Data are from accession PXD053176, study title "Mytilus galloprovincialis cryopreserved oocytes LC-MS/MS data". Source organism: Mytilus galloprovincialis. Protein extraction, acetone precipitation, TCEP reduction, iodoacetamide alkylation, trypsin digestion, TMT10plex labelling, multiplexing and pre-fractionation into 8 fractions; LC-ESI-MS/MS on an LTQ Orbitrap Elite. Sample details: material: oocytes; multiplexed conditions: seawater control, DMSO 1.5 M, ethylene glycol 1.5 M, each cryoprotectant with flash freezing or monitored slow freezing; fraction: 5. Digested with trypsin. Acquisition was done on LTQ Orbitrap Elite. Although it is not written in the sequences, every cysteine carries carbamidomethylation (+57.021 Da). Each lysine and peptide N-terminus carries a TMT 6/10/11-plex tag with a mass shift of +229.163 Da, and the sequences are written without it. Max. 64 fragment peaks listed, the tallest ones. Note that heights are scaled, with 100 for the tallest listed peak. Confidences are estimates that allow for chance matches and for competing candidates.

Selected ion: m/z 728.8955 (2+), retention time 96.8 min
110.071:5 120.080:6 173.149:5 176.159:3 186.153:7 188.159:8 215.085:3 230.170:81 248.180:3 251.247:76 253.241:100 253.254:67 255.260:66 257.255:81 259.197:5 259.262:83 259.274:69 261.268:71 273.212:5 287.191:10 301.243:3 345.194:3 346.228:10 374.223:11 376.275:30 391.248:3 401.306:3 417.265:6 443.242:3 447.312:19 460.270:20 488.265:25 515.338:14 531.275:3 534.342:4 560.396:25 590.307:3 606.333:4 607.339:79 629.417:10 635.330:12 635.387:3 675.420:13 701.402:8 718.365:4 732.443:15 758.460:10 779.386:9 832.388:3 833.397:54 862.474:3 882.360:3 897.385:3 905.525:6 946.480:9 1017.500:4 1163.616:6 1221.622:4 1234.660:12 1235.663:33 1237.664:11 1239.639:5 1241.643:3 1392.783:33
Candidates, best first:
#1 GSNFM[Oxidation]DIAK: high, 90%
Elemental formula: C58[13C]8H107N13[15N]2O19S | Calculated mass: 1455.7797 Da | Precursor mass error: -2.3 ppm | From protein: Solute carrier family 25 (Mitochondrial phosphate transporter), member 3 (MGAL_10B006256, A0A8B6FIW7) | Observed mass: 1455.776 Da
Fragment matches:
y1 376.275
y2 447.312
y3 560.396
y4 675.420
b1 287.191
b2 374.223
b3 488.265
b4 635.330
y5-CH4SO 758.460
y6-CH4SO 905.525
b5-CH4SO 718.365
b6-CH4SO 833.397
b7-CH4SO 946.480
a1 259.197
a2 346.228
a3 460.270
a4 607.339
immonium F 120.080
cleaved tag 230.170